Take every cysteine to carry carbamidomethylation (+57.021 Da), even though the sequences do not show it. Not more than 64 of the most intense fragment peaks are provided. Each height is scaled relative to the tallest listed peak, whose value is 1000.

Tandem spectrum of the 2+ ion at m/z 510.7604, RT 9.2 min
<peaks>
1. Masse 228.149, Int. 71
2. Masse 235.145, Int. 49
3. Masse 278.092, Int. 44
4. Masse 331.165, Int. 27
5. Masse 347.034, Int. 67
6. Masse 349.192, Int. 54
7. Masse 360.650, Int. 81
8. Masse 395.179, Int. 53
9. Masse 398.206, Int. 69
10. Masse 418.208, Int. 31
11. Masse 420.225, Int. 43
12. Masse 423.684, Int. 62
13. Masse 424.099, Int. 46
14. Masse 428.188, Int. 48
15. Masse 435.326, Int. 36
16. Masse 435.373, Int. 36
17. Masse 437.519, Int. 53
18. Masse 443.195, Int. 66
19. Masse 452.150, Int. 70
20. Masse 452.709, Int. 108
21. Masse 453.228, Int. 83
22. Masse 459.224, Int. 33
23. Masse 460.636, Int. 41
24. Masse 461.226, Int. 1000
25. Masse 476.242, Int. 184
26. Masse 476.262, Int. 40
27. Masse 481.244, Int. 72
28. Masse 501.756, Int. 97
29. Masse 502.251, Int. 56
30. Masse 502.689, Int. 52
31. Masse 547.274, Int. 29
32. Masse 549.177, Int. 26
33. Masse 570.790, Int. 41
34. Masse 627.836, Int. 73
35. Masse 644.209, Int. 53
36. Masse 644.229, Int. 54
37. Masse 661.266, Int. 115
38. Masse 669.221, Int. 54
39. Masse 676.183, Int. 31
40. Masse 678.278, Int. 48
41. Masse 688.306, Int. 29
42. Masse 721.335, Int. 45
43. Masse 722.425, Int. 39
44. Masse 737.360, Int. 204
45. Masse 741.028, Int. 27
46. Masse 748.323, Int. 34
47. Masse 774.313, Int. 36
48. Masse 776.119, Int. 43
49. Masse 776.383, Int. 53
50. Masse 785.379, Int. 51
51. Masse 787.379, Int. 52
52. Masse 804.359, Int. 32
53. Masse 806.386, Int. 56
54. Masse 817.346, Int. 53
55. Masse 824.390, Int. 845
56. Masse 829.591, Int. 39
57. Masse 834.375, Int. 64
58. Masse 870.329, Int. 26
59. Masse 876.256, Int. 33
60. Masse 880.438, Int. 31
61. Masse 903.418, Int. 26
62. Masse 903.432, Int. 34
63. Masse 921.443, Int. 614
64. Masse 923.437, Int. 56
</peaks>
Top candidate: VPSNFQNSK
Confidence: very high
Other candidates: none
PTMs: none; Calculated mass: 1019.5036 Da; Bond coverage: 6 of 8; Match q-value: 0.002
Ions assigned:
<peaks>
1. Masse 228.149, Int. 71 "?"
2. Masse 235.145, Int. 49 "?"
3. Masse 278.092, Int. 44 "?"
4. Masse 331.165, Int. 27 "y3-NH3+"
5. Masse 347.034, Int. 67 "?"
6. Masse 349.192, Int. 54 "?"
7. Masse 360.650, Int. 81 "?"
8. Masse 395.179, Int. 53 "?"
9. Masse 398.206, Int. 69 "b4+"
10. Masse 418.208, Int. 31 "?"
11. Masse 420.225, Int. 43 "?"
12. Masse 423.684, Int. 62 "?"
13. Masse 424.099, Int. 46 "?"
14. Masse 428.188, Int. 48 "?"
15. Masse 435.326, Int. 36 "?"
16. Masse 435.373, Int. 36 "?"
17. Masse 437.519, Int. 53 "?"
18. Masse 443.195, Int. 66 "?"
19. Masse 452.150, Int. 70 "?"
20. Masse 452.709, Int. 108 "y8-NH3++"
21. Masse 453.228, Int. 83 "?"
22. Masse 459.224, Int. 33 "y4-NH3+"
23. Masse 460.636, Int. 41 "?"
24. Masse 461.226, Int. 1000 "y8++"
25. Masse 476.242, Int. 184 "y4+"
26. Masse 476.262, Int. 40 "?"
27. Masse 481.244, Int. 72 "?"
28. Masse 501.756, Int. 97 "precursor-H2O++"
29. Masse 502.251, Int. 56 "precursor-NH3++"
30. Masse 502.689, Int. 52 "?"
31. Masse 547.274, Int. 29 "?"
32. Masse 549.177, Int. 26 "?"
33. Masse 570.790, Int. 41 "?"
34. Masse 627.836, Int. 73 "?"
35. Masse 644.209, Int. 53 "?"
36. Masse 644.229, Int. 54 "?"
37. Masse 661.266, Int. 115 "?"
38. Masse 669.221, Int. 54 "?"
39. Masse 676.183, Int. 31 "?"
40. Masse 678.278, Int. 48 "?"
41. Masse 688.306, Int. 29 "int. PSNFQN"
42. Masse 721.335, Int. 45 "?"
43. Masse 722.425, Int. 39 "?"
44. Masse 737.360, Int. 204 "y6+"
45. Masse 741.028, Int. 27 "?"
46. Masse 748.323, Int. 34 "?"
47. Masse 774.313, Int. 36 "?"
48. Masse 776.119, Int. 43 "?"
49. Masse 776.383, Int. 53 "?"
50. Masse 785.379, Int. 51 "?"
51. Masse 787.379, Int. 52 "b7+"
52. Masse 804.359, Int. 32 "?"
53. Masse 806.386, Int. 56 "y7-H2O+"
54. Masse 817.346, Int. 53 "?"
55. Masse 824.390, Int. 845 "y7+"
56. Masse 829.591, Int. 39 "?"
57. Masse 834.375, Int. 64 "?"
58. Masse 870.329, Int. 26 "?"
59. Masse 876.256, Int. 33 "?"
60. Masse 880.438, Int. 31 "?"
61. Masse 903.418, Int. 26 "?"
62. Masse 903.432, Int. 34 "y8-H2O+"
63. Masse 921.443, Int. 614 "y8+"
64. Masse 923.437, Int. 56 "?"
</peaks>

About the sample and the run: Organisms in this study: Pichia kudriavzevii and Pichia kluyveri. Recorded for this sample: material: cells from culture; treatment: mono-culture. Digest: trypsin. Data acquired on timsTOF Pro.